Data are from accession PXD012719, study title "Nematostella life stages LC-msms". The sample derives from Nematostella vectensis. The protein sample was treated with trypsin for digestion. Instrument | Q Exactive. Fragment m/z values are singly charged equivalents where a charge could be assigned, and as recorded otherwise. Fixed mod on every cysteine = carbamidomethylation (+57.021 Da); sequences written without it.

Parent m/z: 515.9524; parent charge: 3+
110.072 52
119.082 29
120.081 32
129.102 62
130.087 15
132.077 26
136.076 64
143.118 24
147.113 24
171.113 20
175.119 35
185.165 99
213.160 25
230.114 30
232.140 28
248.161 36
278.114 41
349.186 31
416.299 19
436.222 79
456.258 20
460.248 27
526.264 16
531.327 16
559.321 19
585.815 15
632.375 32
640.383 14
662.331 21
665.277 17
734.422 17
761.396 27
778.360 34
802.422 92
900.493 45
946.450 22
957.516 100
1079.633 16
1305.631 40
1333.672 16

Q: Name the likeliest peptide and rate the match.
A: LVYGGVGPYAIHATK, near certain, 99%

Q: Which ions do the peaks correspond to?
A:
110.072 → immonium H
129.102 → y(1)-18
130.087 → y(1)-17
136.076 → immonium Y
147.113 → y(1)
185.165 → a(2)
213.160 → b(2)
248.161 → y(2)
278.114 → int YGG
456.258 → y(4)
585.815 → y(12)^2+
640.383 → y(6)
900.493 → y(8)
957.516 → y(9)

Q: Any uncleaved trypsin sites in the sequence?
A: The peptide contains none.

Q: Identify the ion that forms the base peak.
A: The peak at m/z 957.516 is assigned to y(9), which represents the last 9 residues (GPYAIHATK), charge 1+.

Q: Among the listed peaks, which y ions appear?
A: y1, y2, y4, y6, y8, y9 and y12.

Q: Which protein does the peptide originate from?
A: FAD-binding PCMH-type domain-containing protein (NEMVEDRAFT_v1g50036, A7RU77), residues 389 to 403.